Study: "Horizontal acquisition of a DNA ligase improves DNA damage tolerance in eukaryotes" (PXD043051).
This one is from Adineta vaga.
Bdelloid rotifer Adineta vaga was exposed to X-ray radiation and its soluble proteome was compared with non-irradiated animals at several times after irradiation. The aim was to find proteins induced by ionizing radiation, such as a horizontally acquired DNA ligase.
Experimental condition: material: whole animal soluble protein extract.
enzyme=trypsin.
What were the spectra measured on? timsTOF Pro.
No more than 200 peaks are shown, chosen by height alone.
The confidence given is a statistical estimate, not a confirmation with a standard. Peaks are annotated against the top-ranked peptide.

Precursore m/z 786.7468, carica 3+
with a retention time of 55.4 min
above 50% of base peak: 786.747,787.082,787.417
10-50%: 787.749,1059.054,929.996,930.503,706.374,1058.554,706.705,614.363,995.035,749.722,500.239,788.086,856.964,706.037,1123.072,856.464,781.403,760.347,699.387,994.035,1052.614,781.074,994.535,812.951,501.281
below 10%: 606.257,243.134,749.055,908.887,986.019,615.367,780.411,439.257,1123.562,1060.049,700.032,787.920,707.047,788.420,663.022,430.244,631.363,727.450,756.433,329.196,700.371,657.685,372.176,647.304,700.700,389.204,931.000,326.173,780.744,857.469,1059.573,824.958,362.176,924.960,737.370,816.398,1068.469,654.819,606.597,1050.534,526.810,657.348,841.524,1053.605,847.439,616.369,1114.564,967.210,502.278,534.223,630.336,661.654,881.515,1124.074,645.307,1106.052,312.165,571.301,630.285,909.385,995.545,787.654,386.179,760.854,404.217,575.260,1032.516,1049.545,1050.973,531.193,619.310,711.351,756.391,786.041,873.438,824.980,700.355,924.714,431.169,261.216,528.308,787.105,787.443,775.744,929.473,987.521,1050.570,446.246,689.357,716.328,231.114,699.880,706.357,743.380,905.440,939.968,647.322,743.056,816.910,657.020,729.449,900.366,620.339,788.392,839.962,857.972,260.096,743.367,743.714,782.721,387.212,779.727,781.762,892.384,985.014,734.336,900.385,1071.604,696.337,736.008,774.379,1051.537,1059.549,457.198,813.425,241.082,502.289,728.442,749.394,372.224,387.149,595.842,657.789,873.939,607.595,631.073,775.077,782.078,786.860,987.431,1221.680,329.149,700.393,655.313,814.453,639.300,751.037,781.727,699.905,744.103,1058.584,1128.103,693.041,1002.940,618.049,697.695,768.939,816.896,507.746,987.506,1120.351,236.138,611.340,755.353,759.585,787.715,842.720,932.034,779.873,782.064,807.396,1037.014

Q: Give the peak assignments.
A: y3+ +PGR 329.196, y4+ +T 430.244, y5+ +A 501.281, y6+ +I 614.363, y7+ +I 727.450, y10+ +PDI 1052.614, y10++ 526.810, y13++ +HAH 699.387, y15++ +NL 812.951, y16++ +S 856.464, y17++ +F 929.996, y18++ +Q 994.035, y18+++ 663.022, y19++ +E 1058.554, y19+++ 706.037, y20++ +E 1123.072, y20+++ 749.055, b2+ +IE 243.134, b3+ +E 372.176, b4+ +Q 500.239, b5+ +F 647.304, b6+ +S 734.336, b14++ 816.398, b16++ +II 929.473, y3-NH3+ 312.165, y18-H2O++ 985.014, y19-H2O++ 1049.545, y20-NH3++ 1114.564, b5-NH3+ 630.285, b6-H2O+ 716.328, b11-NH3++ 645.307, b14-H2O++ 807.396, a5+ 619.310, parent-NH3+++ 781.074, parent+++ 786.747, PDI internal 326.173, EEQ internal 387.149, PDII internal 439.257, EEQF internal 534.223, y5+ iso1 502.289, y6+ iso1 615.367, y6+ iso2 616.369, y19+++ iso1 706.374, y19+++ iso2 706.705, y20+++ iso1 749.394, parent-NH3+++ iso1 781.403, parent+++ iso1 787.082, parent+++ iso2 787.417, b14++ iso1 816.896, y16++ iso1 856.964, y16++ iso2 857.469, y16++ iso3 857.972, y17++ iso1 930.503, y17++ iso2 931.000, y18++ iso1 994.535, y18++ iso2 995.035, y18++ iso3 995.545, y19++ iso1 1059.054, y19++ iso2 1059.549

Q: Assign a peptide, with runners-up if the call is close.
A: {"IEEQFSNLHAHPDIIIATPGR": "99%"}